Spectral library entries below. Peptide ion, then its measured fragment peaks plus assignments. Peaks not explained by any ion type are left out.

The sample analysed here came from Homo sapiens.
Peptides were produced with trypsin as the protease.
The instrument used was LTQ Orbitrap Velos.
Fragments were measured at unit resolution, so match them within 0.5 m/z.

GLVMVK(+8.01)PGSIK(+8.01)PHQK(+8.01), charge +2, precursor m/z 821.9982
	[266.1,22] (y2-NH3)
	[270.1,65] (b3)
	[373.1,50] (a4)
	[401.2,133] (b4)
	[472.2,112] (a5)
	[499.3,47] (y4-H2O)
	[500.2,190] (b5)
	[501.2,46] (b5 isotope)
	[504.3,45] (y9++)
	[517.2,194] (y4)
	[572.4,100] (y10++)
	[653.4,72] (y5)
	[687.5,114] (y12++)
	[745.0,176] (b14++)
	[813.0,309] (prec-H2O++)
	[853.4,74] (y7)
	[910.4,51] (y8)
	[989.5,128] (y9-H2O)
	[990.5,131] (b10)
	[991.5,47] (b10 isotope)
	[1007.5,1000] (y9)
	[1008.5,393] (y9 isotope)
	[1125.6,65] (y10-H2O)
	[1126.6,238] (b11)
	[1127.5,92] (b11 isotope)
	[1143.6,233] (y10)
	[1144.5,98] (y10 isotope)
	[1242.7,60] (y11)
	[1360.6,51] (b13)
	[1361.6,29] (b13 isotope)
Confidence: very strong

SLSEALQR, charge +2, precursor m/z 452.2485
	[173.1,238] (a2)
	[175.1,38] (y1)
	[201.1,180] (b2)
	[288.2,182] (b3)
	[303.2,76] (y2)
	[352.1,105] (y6++)
	[416.3,116] (y3)
	[417.2,48] (b4)
	[443.3,965] (prec-H2O++)
	[487.3,115] (y4)
	[488.2,46] (b5)
	[583.3,26] (b6-H2O)
	[601.3,44] (b6)
	[616.3,186] (y5)
	[703.4,1000] (y6)
	[704.4,33] (y6 isotope)
	[729.4,48] (b7)
Confidence: very strong